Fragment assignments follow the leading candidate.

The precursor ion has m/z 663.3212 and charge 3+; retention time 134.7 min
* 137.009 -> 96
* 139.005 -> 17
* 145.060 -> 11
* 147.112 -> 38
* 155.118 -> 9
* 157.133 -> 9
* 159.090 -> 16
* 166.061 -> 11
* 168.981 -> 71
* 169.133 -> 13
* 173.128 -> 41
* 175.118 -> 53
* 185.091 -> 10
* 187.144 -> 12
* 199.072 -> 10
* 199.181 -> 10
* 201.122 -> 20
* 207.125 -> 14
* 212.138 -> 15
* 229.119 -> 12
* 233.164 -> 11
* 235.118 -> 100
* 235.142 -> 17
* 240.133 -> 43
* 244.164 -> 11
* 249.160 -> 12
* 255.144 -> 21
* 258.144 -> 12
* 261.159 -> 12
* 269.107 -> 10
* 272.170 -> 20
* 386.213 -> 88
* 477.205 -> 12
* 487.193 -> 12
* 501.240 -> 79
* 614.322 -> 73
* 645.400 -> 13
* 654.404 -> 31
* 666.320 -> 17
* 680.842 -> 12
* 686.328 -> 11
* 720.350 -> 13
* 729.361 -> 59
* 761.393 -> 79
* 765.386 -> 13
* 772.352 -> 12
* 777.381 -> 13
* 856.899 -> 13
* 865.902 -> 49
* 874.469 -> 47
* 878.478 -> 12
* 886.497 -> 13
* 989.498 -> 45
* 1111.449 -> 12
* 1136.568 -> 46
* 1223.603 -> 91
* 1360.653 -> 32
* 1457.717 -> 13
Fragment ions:
- y1, 175.118
- y2, 272.170
- y3, 386.213
- y4, 501.240
- y5, 614.322
- y6, 761.393
- y7, 874.469
- y8, 989.498
- y9, 1136.568
- y10, 1223.603
- y11, 1360.653
- y11²⁺, 680.842
- y12, 1457.717
- y12²⁺, 729.361
- y15²⁺, 865.902
- b2, 145.060
- b3, 258.144
- y2-NH3, 255.144
- y12-H2O²⁺, 720.350
- y15-H2O²⁺, 856.899
- b3-H2O, 240.133
- internal-SL-CO, 173.128
- internal-SL, 201.122
- internal-PH-CO, 207.125
- internal-DI, 229.119
- internal-IF-CO, 233.164
- internal-PH, 235.118
- internal-IF, 261.159
- internal-HSFD, 487.193
Peptide matches:
1. GSLGSEPHSFDIFLDNPR [confident]
PTMs: none
Calculated mass: 1986.9436 Da
Precursor error: -0.9 ppm
Intensity explained: 67%
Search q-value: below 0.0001
From protein: Proline-rich transmembrane protein 3 (PRRT3, F7HJU3)
Location: 50-67
Organism: Macaca mulatta
Measured neutral mass: 1986.942 Da

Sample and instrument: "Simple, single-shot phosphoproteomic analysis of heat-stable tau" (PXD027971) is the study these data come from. The study covers Macaca mulatta and Rattus norvegicus. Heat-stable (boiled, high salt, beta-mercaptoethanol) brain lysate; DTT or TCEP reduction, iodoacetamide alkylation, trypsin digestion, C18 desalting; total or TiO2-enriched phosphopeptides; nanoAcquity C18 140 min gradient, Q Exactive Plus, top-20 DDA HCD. Recorded for this sample: material: dorsolateral prefrontal cortex; time: 15.5 years of age; age group: young; extract: heat-stable fraction, total lysate (unenriched). Digestion of the proteins employed trypsin.